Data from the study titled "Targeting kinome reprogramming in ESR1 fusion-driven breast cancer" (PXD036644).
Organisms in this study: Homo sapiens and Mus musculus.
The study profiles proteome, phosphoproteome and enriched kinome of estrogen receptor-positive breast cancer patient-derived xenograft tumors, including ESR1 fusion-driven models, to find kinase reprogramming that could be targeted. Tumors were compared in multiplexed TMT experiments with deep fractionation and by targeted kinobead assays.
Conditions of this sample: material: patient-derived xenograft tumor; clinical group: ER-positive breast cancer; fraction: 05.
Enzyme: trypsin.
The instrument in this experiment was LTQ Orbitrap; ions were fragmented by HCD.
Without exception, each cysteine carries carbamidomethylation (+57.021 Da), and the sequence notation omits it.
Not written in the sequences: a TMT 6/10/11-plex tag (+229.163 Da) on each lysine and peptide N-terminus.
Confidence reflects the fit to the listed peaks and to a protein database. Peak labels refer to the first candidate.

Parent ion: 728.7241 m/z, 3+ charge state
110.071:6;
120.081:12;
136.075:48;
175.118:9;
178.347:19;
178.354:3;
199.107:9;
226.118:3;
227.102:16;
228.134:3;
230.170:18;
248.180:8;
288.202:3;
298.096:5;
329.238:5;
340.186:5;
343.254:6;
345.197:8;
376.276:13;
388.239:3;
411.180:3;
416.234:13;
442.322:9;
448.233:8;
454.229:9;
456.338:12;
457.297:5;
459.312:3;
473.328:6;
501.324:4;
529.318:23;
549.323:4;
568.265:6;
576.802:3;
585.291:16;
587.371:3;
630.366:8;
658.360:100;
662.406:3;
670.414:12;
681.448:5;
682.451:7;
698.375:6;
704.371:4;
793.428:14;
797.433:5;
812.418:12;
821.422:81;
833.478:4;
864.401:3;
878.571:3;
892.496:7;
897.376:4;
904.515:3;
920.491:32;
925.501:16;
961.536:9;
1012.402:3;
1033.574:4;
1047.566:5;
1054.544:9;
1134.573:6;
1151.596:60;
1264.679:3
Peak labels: 175.118 is y1; 288.202 is y2; 448.233 is y3; 585.291 is y4; 698.375 is y5; 812.418 is y6; 925.501 is y7; 1054.544 is y8; 1151.596 is y9; 1264.679 is y10; 345.197 is b1; 416.234 is b2; 529.318 is b3; 658.360 is b4; 821.422 is b5; 920.491 is b6; 1033.574 is b7; 568.265 is y4-NH3; 1134.573 is y9-NH3; 388.239 is a2; 501.324 is a3; 630.366 is a4; 793.428 is a5; 892.496 is a6; 199.107 is int PE-CO; 227.102 is int PE; 228.134 is int LN; 298.096 is int HC; 340.186 is int IPE; 411.180 is int IHC; 454.229 is int PELN; 704.371 is int PELNIH; 110.071 is immonium H; 136.075 is immonium Y; 230.170 is intact tag
Candidate: DALEYVIPELNIHCLR, firm
Modifications: only the fixed ones; Elemental formula: C95[13C]4H159N24[15N]O28S; Precursor error: -4.9 ppm